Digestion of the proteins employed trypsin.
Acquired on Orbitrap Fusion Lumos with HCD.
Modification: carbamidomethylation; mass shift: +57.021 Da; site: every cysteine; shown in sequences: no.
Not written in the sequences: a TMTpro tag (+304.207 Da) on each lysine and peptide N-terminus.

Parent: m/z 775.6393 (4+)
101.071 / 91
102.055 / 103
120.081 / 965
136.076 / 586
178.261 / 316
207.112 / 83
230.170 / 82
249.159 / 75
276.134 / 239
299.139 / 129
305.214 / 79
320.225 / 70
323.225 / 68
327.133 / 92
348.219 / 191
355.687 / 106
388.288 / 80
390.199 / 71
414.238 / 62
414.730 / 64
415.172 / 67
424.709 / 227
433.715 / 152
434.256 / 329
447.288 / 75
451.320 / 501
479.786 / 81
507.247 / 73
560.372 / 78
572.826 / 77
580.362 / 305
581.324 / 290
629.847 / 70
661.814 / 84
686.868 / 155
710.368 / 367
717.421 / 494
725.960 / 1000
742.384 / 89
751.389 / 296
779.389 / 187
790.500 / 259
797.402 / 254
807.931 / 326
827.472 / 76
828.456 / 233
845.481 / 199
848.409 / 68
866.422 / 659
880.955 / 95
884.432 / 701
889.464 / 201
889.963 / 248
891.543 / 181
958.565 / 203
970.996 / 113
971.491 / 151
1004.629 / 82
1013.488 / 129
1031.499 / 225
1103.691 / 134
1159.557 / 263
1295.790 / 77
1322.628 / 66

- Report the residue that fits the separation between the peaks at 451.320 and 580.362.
  They sit 129.042 apart, and that matches glutamate (E) (residue mass 129.043).

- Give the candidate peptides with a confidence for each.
  EFESSFQYYLENNWLQHEK
Chance of being right: 99%
Other candidates: nothing close

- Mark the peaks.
  101.071 = imm. Q, 102.055 = imm. E, 120.081 = imm. F, 136.076 = imm. Y, 276.134 = internal-FQ, 299.139 = internal-YY-CO, 305.214 = cleaved tag, 327.133 = internal-YY, 414.238 = y4-H2O 2+, 414.730 = y4-NH3 2+, 415.172 = internal-NNW, 434.256 = b1, 451.320 = y1, 479.786 = y5 2+, 572.826 = y6 2+, 580.362 = y2, 581.324 = b2, 629.847 = y7 2+, 686.868 = y8 2+, 710.368 = b3, 717.421 = y3, 742.384 = y9-H2O 2+, 751.389 = y9 2+, 779.389 = b4-H2O, 797.402 = b4, 807.931 = y10 2+, 827.472 = y4-H2O, 828.456 = y4-NH3, 845.481 = y4, 866.422 = b5-H2O, 880.955 = y11-NH3 2+, 884.432 = b5, 889.464 = y11 2+, 889.963 = y11 2+ M+1, 958.565 = y5, 970.996 = y12 2+, 971.491 = y12 2+ M+1, 1013.488 = b6-H2O, 1031.499 = b6, 1159.557 = b7, 1322.628 = b8

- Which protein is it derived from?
  Small ribosomal subunit protein mS29 (Dap3, Q9ER88), residues 345 to 363.

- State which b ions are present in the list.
  b1, b2, b3, b4, b5, b6, b7 and b8.

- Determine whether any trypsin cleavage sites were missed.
  Count: 0.